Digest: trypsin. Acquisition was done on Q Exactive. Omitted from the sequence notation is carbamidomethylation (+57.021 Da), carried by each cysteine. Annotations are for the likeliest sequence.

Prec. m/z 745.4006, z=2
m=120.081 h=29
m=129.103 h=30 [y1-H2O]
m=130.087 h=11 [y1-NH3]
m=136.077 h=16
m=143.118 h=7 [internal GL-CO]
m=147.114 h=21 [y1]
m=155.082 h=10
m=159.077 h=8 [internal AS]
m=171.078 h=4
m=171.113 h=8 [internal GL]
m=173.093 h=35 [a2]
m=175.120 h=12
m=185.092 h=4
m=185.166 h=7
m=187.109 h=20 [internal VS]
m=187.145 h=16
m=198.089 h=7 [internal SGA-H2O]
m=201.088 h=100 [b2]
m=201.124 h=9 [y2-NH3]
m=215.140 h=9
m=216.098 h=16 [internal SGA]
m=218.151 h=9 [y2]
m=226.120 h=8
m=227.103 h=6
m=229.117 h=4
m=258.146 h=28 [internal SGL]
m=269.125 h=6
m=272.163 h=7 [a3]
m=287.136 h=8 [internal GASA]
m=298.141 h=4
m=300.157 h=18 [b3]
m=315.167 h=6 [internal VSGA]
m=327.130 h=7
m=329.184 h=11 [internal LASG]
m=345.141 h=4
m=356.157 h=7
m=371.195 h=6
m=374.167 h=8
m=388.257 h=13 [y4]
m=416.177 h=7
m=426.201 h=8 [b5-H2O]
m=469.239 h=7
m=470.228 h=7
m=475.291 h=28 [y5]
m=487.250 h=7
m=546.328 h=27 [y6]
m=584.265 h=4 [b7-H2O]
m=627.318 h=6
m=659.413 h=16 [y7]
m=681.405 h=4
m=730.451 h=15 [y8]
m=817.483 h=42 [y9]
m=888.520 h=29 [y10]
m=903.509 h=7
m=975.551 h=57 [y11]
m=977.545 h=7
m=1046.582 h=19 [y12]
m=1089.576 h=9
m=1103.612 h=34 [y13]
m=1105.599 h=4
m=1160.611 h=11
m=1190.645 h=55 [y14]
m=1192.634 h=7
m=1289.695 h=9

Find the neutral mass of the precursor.
First m/z − 1.00728, then × 2: 1488.787 Da.

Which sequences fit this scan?
AEVSGASASALASGLAK (almost certain)

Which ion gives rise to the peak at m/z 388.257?
The peak at m/z 388.257 comes from y4, that is, the last 4 residues (GLAK), charge 1+.

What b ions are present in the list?
b2 and b3.